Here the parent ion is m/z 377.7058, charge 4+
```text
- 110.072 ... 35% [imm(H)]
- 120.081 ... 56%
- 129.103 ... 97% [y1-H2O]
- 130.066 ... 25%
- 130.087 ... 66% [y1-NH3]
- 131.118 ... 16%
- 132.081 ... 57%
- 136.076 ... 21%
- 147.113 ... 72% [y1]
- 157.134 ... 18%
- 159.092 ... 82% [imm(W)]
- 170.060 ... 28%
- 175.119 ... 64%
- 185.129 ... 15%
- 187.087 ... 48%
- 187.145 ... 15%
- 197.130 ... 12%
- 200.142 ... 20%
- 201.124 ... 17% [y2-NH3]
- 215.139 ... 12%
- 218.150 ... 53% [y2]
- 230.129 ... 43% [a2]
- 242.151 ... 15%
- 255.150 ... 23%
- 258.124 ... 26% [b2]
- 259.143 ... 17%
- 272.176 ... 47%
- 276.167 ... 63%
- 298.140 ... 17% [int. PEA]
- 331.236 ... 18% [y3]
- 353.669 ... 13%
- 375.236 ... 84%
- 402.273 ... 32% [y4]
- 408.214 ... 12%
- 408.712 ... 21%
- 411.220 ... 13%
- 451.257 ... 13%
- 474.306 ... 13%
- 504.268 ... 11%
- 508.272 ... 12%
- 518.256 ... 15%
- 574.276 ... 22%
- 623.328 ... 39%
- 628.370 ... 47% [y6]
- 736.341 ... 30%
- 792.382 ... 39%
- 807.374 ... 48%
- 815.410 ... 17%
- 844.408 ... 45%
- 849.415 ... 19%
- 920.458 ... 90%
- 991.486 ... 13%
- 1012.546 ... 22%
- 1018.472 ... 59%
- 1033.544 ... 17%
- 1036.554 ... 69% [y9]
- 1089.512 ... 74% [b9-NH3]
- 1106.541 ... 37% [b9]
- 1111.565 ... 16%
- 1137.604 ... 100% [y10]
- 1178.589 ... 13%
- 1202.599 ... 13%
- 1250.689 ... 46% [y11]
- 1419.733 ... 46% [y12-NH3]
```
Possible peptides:
1. AWLTHRDPEALAK	confident
PTMs: none | Formula: C68H106N20O19 | Explained intensity: 43% | Backbone bonds with an ion: 8 of 12 | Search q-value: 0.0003 | Measured neutral mass: 1506.794 Da | Residues the ladder does not order: A1-W2, H5-D7, P8-E9

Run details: The sample is from Enterobacter cloacae. The sample: strain: ATCC 23355; material: cell lysate; extract: streptavidin enrichment of click-labelled proteins. For digestion, trypsin was used. Instrument: Q Exactive Plus. These are deconvoluted peaks, so an ion of higher charge, the precursor included, can appear at its 1+ m/z.